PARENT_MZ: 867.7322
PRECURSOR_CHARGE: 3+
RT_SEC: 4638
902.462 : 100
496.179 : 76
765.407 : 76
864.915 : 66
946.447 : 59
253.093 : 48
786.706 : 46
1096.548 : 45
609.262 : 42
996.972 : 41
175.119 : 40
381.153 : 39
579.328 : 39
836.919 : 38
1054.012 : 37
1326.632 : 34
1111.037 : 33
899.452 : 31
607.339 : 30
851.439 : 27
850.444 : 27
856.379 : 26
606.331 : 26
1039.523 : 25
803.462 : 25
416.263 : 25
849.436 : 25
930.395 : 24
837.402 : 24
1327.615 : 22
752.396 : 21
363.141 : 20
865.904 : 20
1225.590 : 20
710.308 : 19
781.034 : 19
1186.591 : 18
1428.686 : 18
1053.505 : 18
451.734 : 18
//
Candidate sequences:
1. DQHDLTYGPFTTEGHHWYQLR [99%]
PTMs: none
Matched intensity: 71%
Cleavages seen: 16 of 20
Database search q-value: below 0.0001
Neutral mass: 2600.175 Da
Residues whose order the peaks leave open: D1-Q2, P9-T11, Q19-L20
Peak identities: y1 = 175.119; internal HD = 253.093; b3-H2O = 363.141; b3 = 381.153; y3 = 416.263; y6++ = 451.734; b4 = 496.179; y4 = 579.328; b5 = 609.262; b6 = 710.308; y5 = 765.407; y19+++ = 786.706; y14++ = 864.915; y6 = 902.462; b8 = 930.395; y15++ = 946.447; y16++ = 996.972; y7 = 1039.523; y17++ = 1053.505; y17++ M+1 = 1054.012; y8 = 1096.548; y18++ = 1111.037; y9 = 1225.590; y10 = 1326.632

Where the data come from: Source species: Homo sapiens. The digestion used trypsin. Analysis was carried out on Orbitrap Fusion Lumos.